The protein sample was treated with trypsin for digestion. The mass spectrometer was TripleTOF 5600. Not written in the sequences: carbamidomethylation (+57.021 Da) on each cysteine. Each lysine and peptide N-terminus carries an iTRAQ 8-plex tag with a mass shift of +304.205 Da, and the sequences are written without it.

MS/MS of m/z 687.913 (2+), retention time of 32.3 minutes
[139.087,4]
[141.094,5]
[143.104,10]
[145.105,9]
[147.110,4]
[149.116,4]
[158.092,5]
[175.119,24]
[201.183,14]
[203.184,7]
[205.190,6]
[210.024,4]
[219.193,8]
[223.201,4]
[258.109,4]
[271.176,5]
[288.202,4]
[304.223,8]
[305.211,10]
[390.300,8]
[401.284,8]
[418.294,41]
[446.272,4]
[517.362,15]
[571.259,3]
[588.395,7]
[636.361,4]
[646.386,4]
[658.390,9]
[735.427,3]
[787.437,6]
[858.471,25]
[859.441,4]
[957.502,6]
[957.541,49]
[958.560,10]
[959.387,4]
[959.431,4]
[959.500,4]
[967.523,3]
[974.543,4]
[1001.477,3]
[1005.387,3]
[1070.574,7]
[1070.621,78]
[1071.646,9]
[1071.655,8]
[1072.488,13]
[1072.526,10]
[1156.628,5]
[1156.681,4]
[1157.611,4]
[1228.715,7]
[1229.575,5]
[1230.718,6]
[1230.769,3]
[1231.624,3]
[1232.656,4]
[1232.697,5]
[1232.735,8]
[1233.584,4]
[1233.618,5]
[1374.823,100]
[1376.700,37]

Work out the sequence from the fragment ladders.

Precursor at m/z 687.913 and 2+, hence neutral mass 1373.811 Da.

We read the y series from the C-terminus, starting from water plus a proton (19.018):
y1 175.119: +156.101 = R
y2 288.202: +113.083 = L/I
y3 401.284: +113.082 = L/I
y5 658.390: +257.106 = a gap consistent with A + W, or E + Q
y6 787.437: +129.047 = E
y7 858.471: +71.034 = A
y8 957.541: +99.070 = V
From: last y ion; to: whole peptide (MH+); difference: 417.28 = L/I with the terminal +304.21

Reading from the N-terminal end, the b series starts at a proton (1.007):
b1 418.294: +417.287 = L/I with the terminal +304.21
b2 517.362: +99.068 = V
b3 588.395: +71.033 = A
b(n) 974.543: +386.148 = a gap of unknown composition
Between the last b ion and the whole peptide (MH+ - H2O): 382.27 = a gap of unknown composition

Partial sequence: LVAE(257.106 Da)LLR. L stands for leucine or isoleucine, which have the same mass.

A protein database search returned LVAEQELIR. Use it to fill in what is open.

257.106: QE, 257.101 by calculation
Calculated mass 1373.819 Da; observed 1373.811 Da.

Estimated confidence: 0.99
Interpreted peaks: y1-NH3 = 158.092; y1 = 175.119; int EQ = 258.109; y2-NH3 = 271.176; y2 = 288.202; tag ion = 305.211; a1 = 390.300; y3 = 401.284; b1 = 418.294; b2 = 517.362; b3 = 588.395; y5 = 658.390; y6 = 787.437; y7 = 858.471; b6-NH3 = 957.502; y8 = 957.541; b6 = 974.543; b7-NH3 = 1070.621; precursor = 1374.823